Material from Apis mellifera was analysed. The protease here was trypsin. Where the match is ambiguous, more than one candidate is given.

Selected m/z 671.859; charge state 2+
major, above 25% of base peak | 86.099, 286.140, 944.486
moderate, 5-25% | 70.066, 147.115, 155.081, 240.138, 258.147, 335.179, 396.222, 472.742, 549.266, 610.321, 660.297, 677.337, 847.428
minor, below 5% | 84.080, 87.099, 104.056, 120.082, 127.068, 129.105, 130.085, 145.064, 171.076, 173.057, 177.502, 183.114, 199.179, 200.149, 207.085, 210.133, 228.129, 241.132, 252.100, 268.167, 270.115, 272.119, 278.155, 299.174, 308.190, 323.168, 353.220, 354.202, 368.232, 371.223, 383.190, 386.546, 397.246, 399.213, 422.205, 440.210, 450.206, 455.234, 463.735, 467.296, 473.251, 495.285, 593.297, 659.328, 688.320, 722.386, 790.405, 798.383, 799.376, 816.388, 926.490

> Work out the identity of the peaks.
70.07 P immonium; 84.08 K-NH3 immonium; 86.10 L/I immonium; 129.11 y1-H2O; 130.09 y1-NH3; 145.06 a2; 147.12 y1; 155.08 int PG; 173.06 b2; 258.15 a3; 268.17 int IPG; 272.12 int VDG; 278.16 y2; 286.14 b3; 299.17 int GIQ; 335.18 y3; 371.22 a4; 396.22 int PGIQ; 399.21 b4; 450.21 y4; 463.74 y9-H2O(2+); 472.74 y9(2+); 473.25 y9(2+) M+1; 495.29 int PGIQV; 549.27 y5; 610.32 int PGIQVD; 659.33 y6-H2O; 660.30 y6-NH3; 677.34 y6; 790.41 y7; 847.43 y8; 926.49 y9-H2O; 944.49 y9

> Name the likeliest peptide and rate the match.
GDLIPGIQVDGMK, probability 0.99

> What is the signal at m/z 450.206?
You are looking at y4 at m/z 450.206, which corresponds to the last 4 residues (DGMK), charge 1+.

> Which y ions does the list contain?
y1, y2, y3, y4, y5, y6, y7, y8 and y9.

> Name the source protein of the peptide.
pyruvate dehydrogenase (acetyl-transferring) (LOC100578735, A0A7M7H141), residues 191 to 203.

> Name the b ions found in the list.
b2, b3 and b4.